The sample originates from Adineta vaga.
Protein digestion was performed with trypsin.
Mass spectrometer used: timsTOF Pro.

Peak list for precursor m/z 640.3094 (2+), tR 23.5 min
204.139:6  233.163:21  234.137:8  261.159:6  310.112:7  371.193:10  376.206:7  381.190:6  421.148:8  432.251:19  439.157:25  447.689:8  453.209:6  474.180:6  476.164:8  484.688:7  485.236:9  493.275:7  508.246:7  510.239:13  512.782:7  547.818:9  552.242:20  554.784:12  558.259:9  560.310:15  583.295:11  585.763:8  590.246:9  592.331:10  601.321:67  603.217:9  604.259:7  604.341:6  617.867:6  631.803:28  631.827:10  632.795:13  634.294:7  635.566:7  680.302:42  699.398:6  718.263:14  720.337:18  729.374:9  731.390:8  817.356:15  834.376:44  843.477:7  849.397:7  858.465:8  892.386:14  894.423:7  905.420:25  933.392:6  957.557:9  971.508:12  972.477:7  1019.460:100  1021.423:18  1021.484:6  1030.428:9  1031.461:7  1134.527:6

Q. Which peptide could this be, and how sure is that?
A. FINANC[+57.0215]QEVGK (near certain)

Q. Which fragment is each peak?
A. 233.16 [a2] | 261.16 [b2] | 432.25 [y4] | 453.21 [y8²⁺] | 474.18 [internal ANC[+57.0215]Q] | 510.24 [y9²⁺] | 558.26 [y10-NH3²⁺] | 560.31 [y5] | 631.80 [precursor-NH3²⁺] | 720.34 [y6] | 817.36 [y7-NH3] | 834.38 [y7] | 905.42 [y8] | 1019.46 [y9]
Likely also present: DGHELQPDEIK (2+, m/z 640.81): 439.16 [b4] | 552.24 [b5] | 601.32 [y5] | 680.30 [b6] | 892.39 [b8] | 971.51 [y8] | 1021.42 [b9]